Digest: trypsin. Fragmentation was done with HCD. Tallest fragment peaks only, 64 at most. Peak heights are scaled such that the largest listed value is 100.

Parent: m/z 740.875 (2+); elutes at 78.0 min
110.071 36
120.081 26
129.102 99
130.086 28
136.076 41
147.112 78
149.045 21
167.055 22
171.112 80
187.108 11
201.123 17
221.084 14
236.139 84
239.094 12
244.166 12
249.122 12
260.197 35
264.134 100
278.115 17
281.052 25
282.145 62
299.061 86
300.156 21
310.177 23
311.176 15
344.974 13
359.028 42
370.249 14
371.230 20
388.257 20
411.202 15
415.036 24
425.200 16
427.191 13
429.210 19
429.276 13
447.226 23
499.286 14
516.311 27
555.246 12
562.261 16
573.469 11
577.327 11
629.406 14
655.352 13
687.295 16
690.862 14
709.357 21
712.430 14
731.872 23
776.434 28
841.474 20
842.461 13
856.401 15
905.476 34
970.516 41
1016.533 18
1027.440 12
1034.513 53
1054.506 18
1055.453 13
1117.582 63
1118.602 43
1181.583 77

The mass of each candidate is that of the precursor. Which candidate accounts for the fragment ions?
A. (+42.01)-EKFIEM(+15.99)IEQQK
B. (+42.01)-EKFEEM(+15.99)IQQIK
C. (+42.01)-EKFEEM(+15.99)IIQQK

B, (+42.01)-EKFEEM(+15.99)IQQIK.

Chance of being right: 90%
Assigned peaks: 120.081 = Imm-F; 129.102 = y1-H2O; 130.086 = y1-NH3; 147.112 = y1; 260.197 = y2; 282.145 = b2-H2O; 300.156 = b2; 371.230 = y3-NH3; 388.257 = y3; 429.210 = b3-H2O; 447.226 = b3; 499.286 = y4-NH3; 516.311 = y4; 629.406 = y5; 655.352 = y10(2+); 687.295 = b5-H2O; 712.430 = y6-CH4SO; 731.872 = prec-H2O(2+); 776.434 = y6; 841.474 = y7-CH4SO; 905.476 = y7; 970.516 = y8-CH4SO; 1034.513 = y8; 1117.582 = y9-CH4SO; 1181.583 = y9